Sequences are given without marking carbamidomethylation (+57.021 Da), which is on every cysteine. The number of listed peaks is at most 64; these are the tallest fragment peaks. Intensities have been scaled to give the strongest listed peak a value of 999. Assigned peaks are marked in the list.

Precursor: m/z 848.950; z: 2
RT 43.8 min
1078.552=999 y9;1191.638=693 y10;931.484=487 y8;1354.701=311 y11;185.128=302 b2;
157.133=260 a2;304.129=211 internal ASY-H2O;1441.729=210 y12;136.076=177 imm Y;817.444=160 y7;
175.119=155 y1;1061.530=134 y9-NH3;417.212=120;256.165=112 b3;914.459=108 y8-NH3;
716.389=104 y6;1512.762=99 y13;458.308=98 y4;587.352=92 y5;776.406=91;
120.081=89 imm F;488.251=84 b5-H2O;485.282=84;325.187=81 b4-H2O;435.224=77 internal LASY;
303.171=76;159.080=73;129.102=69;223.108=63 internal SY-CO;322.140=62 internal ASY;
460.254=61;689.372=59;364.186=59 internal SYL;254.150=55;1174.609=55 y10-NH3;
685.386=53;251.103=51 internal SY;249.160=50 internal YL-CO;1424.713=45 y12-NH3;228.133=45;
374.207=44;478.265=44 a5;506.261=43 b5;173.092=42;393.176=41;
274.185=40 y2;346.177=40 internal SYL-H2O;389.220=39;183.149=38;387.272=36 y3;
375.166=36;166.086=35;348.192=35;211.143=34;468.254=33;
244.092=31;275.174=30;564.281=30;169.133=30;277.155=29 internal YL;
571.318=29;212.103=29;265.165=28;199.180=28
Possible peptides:
1. ALASYLFNTEEAIVR 99%
Theoretical neutral mass: 1695.8832 Da; Share of listed intensity explained: 80%; Cleavages seen: 13 of 14; Observed mass: 1695.885 Da; Order taken from the database: A1-L2

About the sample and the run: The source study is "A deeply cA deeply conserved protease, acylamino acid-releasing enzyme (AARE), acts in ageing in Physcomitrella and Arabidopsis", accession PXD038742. Sample details: organism: Physcomitrella patens. Protease used: trypsin. The mass spectrometer used for acquisition was Q Exactive.